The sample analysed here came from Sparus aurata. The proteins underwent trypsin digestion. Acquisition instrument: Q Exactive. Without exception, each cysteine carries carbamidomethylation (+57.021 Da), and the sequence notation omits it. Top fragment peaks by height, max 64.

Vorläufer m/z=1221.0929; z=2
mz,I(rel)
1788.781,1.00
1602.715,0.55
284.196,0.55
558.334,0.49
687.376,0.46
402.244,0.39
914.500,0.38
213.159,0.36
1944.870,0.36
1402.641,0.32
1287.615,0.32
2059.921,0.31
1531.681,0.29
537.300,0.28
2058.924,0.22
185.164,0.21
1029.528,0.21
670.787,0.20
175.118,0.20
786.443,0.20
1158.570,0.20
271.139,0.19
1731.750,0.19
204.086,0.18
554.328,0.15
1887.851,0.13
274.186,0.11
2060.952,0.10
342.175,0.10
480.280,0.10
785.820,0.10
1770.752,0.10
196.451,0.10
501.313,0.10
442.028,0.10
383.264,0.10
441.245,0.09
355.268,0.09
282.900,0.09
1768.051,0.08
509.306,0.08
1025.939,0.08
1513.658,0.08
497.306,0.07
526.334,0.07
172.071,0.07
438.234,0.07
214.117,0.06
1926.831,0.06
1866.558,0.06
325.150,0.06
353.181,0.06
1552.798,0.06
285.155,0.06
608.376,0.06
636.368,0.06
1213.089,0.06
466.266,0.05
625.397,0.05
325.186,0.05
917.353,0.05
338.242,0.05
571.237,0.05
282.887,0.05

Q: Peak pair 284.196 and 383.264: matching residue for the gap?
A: A gap of 99.068 fits valine (V), residue mass 99.068.

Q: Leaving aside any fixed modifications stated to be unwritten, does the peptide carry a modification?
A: No reportable modification.

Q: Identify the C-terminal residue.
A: Arginine [R].

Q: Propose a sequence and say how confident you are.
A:
1. VLAVNGVGEAEDEEDQVEGVQVR [99%]

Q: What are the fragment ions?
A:
int. NG 172.071
y1 175.118
a2 185.164
b2 213.159
int. VN 214.117
int. VNG 271.139
y2 274.186
b3 284.196
int. AVN 285.155
int. AVNG 342.175
a4 355.268
b4 383.264
y3 402.244
b5-NH3 480.280
b5 497.306
y4 501.313
a6 526.334
b6-NH3 537.300
b6 554.328
y5 558.334
b7-NH3 636.368
y6 687.376
y7 786.443
y8 914.500
y9 1029.528
y10 1158.570
y11 1287.615
y12 1402.641
y13-H2O 1513.658
y13 1531.681
y14 1602.715
y15 1731.750
y16 1788.781
y17 1887.851
y18 1944.870
y19 2058.924
y19 isotope 2059.921

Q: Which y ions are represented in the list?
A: y1, y2, y3, y4, y5, y6, y7, y8, y9, y10, y11, y12, y13, y14, y15, y16, y17, y18 and y19.

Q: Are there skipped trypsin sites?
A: No missed cleavages.

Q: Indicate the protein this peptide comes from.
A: Protein kinase C and casein kinase substrate in neurons 3 (PACSIN3, A0A671VSE8), residues 382 to 404.

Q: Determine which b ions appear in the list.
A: b2, b3, b4, b5 and b6.